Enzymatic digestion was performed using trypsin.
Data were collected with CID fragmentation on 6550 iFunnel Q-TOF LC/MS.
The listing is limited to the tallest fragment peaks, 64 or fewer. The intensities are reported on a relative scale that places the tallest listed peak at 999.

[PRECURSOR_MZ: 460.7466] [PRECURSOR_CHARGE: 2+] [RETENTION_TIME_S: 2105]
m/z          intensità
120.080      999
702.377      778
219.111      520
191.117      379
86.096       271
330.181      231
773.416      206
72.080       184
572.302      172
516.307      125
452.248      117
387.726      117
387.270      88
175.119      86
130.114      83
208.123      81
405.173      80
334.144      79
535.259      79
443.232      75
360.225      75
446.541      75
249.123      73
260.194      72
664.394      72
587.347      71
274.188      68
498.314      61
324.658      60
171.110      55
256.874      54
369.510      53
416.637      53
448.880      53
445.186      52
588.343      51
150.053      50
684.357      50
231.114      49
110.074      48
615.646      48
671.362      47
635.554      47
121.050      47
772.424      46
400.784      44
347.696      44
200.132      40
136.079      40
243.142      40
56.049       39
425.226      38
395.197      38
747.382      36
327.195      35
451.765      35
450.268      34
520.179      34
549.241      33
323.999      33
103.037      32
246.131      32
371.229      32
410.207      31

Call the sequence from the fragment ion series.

The precursor at m/z 460.7466 with charge 2+ has a neutral mass of 919.479 Da.

With water plus a proton (19.018) as the starting point, the y ladder from the C-terminus reads:
y1 175.119: +156.101 = R
y2 274.188: +99.069 = V
y3 387.270: +113.082 = L/I
y4 516.307: +129.037 = E
y5 587.347: +71.040 = A
y6 702.377: +115.030 = D
y7 773.416: +71.039 = A
The last y ion falls 147.07 short of MH+, which corresponds to F

Reading from the N-terminal end, the b series starts at a proton (1.007):
b2 219.111: +218.104 = a gap that fits A + F (order open)
b3 334.144: +115.033 = D
b4 405.173: +71.029 = A

FADAEIVR matches; calculated mass 919.476 Da. Note that the steps do not separate L from I.

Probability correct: 0.99
Annotation: 175.119 (y1), 274.188 (y2), 387.270 (y3), 516.307 (y4), 587.347 (y5), 702.377 (y6), 773.416 (y7), 219.111 (b2), 334.144 (b3), 405.173 (b4), 684.357 (y6-H2O), 191.117 (a2), 72.080 (imm(V)), 86.096 (imm(L/I)), 120.080 (imm(F))